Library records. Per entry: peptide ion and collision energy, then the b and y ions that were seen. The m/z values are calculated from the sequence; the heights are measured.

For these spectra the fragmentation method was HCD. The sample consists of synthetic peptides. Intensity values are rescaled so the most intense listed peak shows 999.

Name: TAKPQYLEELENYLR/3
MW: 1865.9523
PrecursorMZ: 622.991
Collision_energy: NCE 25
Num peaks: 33
173.092 97 b2
175.119 146 y1
288.203 121 y2
301.187 51 b3
345.184 171 b6 2+
347.680 27 y5 2+
401.727 133 b7 2+
404.222 106 y6 2+
451.266 141 y3
466.248 201 b8 2+
468.743 37 y7 2+
526.298 99 b5
530.769 350 b9 2+
533.264 42 y8 2+
565.309 529 y4
587.311 63 b10 2+
589.806 28 y9 2+
651.832 45 b11 2+
689.362 528 b6
694.352 999 y5
708.854 27 b12 2+
783.894 69 y12 2+
790.386 54 b13 2+
802.446 282 b7
807.436 490 y6
847.941 115 y13 2+
883.460 36 y14 2+
931.488 248 b8
936.479 445 y7
1060.531 395 b9
1065.521 407 y8
1173.615 48 b10
1178.605 30 y9

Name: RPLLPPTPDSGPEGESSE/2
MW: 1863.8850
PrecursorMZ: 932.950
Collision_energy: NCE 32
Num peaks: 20
148.060 78 y1
235.092 127 y2
322.124 61 y3
367.245 52 b3
480.329 999 b4
577.382 53 b5
679.359 64 b13 2+
734.284 117 y7
772.391 89 b15 2+
775.482 351 b7
791.305 48 y8
815.907 86 b16 2+
987.562 225 b9
1074.594 106 b10
1090.417 133 y11
1131.616 257 b11
1357.711 122 b13
1385.570 279 y14
1414.733 96 b14
1543.775 132 b15

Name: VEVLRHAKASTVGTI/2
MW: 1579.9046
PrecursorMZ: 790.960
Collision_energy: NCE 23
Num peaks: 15
490.287 52 y5
577.319 59 y6
596.844 102 b11 2+
597.372 61 b5
646.378 999 b12 2+
648.356 61 y7
674.888 271 b13 2+
676.904 192 y13 2+
725.412 709 b14 2+
734.431 216 b6
776.451 81 y8
805.468 97 b7
933.563 92 b8
1004.600 110 b9
1091.632 62 b10

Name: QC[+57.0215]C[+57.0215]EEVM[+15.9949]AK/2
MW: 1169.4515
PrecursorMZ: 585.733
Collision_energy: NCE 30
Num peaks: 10
147.113 323 y1
218.150 766 y2
289.096 317 b2
365.185 959 y3
441.688 221 y7 2+
464.254 343 y4
521.704 225 y8 2+
593.296 352 y5
722.339 645 y6
882.370 999 y7

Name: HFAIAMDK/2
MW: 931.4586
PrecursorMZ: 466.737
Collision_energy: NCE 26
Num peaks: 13
147.113 414 y1
262.140 425 y2
285.135 953 b2
356.172 188 b3
393.180 179 y3
464.217 272 y4
469.256 219 b4
540.293 357 b5
577.301 170 y5
648.339 999 y6
671.333 186 b6
786.360 277 b7
795.407 884 y7

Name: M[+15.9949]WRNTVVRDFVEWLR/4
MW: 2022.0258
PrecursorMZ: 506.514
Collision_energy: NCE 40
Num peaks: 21
175.119 999 y1
288.203 385 y2
302.637 23 b4 2+
353.160 47 b5 2+
474.282 731 y3
530.279 38 b8 2+
560.799 46 y8 2+
563.978 149 y13 3+
579.284 142 b13 3+
587.793 426 b9 2+
603.325 652 y4
610.333 586 y9 2+
626.004 200 y14 3+
659.867 213 y10 2+
661.327 150 b10 2+
702.393 104 y5
705.314 73 b5
710.391 70 y11 2+
767.412 71 y12 2+
849.462 104 y6
964.489 66 y7

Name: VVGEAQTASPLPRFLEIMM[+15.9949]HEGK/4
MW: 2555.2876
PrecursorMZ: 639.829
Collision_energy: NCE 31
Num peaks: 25
147.113 188 y1
199.144 556 b2
204.134 114 y2
256.166 195 b3
333.177 84 y3
385.208 108 b4
470.236 115 y4
571.965 123 y14 3+
600.976 158 y15 3+
617.271 75 y5
685.352 100 b7
703.850 77 y11 2+
748.312 117 y6
752.376 416 y12 2+
756.389 70 b8
783.936 128 b15 2+
808.918 118 y13 2+
857.444 999 y14 2+
900.960 789 y15 2+
904.999 257 b17 2+
936.479 578 y16 2+
987.003 838 y17 2+
990.438 91 y8
1051.032 107 y18 2+
1086.551 117 y19 2+

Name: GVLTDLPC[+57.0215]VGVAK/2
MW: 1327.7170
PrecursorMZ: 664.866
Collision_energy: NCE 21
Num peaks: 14
147.113 155 y1
157.097 138 b2
218.150 147 y2
270.181 290 b3
371.229 185 b4
374.240 98 y4
486.256 131 b5
530.279 131 y10 2+
586.821 608 y11 2+
599.340 421 b6
730.392 999 y7
843.476 217 y8
958.503 339 y9
1059.550 392 y10

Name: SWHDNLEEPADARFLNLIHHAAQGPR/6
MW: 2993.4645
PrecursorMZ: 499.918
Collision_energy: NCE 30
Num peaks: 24
175.119 191 y1
272.172 58 y2
329.193 301 y3
368.696 697 y7 2+
411.178 54 b3
437.226 750 y8 2+
441.691 55 b7 2+
457.252 303 y4
493.768 226 y9 2+
526.204 253 b4
528.289 416 y5
550.310 100 y10 2+
567.653 783 y15 3+
599.326 999 y6
605.996 576 y16 3+
607.331 308 y11 2+
629.675 706 y17 3+
640.247 545 b5
662.026 653 y18 3+
736.385 688 y7
737.407 359 y13 2+
753.331 434 b6
873.444 293 y8
882.374 245 b7

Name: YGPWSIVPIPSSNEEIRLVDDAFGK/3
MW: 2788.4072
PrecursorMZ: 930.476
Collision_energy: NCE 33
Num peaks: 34
147.113 58 y1
204.134 226 y2
221.092 16 b2
318.145 64 b3
351.203 151 y3
422.240 153 y4
504.224 54 b4
537.267 142 y5
567.319 5 y10 2+
591.256 42 b5
652.294 62 y6
696.362 6 y12 2+
704.340 26 b6
751.362 15 y7
753.383 6 y13 2+
796.899 38 y14 2+
803.409 19 b7
840.415 24 y15 2+
864.446 23 y8
888.942 999 y16 2+
945.484 51 y17 2+
994.010 236 y18 2+
1020.547 34 y9
1043.544 95 y19 2+
1133.631 35 y10
1143.602 21 y21 2+
1262.674 22 y11
1391.717 14 y12
1505.759 21 y13
1592.792 16 y14
1679.823 28 y15
1776.876 187 y16
1889.960 8 y17
1987.013 21 y18